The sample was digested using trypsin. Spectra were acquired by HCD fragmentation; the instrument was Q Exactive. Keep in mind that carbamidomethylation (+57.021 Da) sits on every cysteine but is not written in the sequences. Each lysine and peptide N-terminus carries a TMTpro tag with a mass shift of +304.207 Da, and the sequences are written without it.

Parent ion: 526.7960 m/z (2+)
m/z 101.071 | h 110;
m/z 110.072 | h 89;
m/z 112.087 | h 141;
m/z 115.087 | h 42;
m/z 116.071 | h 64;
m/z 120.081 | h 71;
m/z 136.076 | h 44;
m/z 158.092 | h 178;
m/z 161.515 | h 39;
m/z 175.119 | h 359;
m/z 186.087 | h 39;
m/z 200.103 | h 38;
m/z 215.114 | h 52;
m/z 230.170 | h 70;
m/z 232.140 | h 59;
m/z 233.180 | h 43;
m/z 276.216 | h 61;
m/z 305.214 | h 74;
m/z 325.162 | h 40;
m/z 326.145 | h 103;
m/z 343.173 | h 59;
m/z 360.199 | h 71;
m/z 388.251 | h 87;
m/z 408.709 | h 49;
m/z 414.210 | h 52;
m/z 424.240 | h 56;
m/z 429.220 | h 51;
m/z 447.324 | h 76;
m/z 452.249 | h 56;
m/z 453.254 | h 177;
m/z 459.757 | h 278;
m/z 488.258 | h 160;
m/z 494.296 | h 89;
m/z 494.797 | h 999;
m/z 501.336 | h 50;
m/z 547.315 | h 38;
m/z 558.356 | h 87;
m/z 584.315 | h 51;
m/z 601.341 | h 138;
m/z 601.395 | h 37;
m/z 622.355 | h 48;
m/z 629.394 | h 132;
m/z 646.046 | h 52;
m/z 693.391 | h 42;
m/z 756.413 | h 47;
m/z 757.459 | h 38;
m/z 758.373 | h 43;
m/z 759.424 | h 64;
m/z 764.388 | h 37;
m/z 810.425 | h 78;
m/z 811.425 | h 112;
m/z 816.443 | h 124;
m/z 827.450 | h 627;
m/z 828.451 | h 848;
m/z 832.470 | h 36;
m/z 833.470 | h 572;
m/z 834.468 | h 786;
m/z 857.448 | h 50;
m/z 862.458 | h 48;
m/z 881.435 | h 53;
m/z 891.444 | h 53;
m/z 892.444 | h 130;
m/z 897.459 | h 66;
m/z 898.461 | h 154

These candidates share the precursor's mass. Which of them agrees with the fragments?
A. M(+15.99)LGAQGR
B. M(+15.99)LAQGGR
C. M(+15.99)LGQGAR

M(+15.99)LGAQGR, candidate A. The number of matched b and y ions is 8 for A, 5 for B and 5 for C.

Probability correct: 99%
Ion assignments: 101.071 Q immonium, 112.087 R-NH3 immonium, 158.092 y1-NH3, 175.119 y1, 215.114 y2-NH3, 232.140 y2, 305.214 whole tag, 343.173 y3-NH3, 360.199 y3, 414.210 y4-NH3, 452.249 b1, 488.258 y5, 494.797 p-CH4SO(2+), 501.336 b2-CH4SO, 558.356 b3-CH4SO, 584.315 y6-NH3, 601.341 y6, 622.355 b3, 629.394 b4-CH4SO, 693.391 b4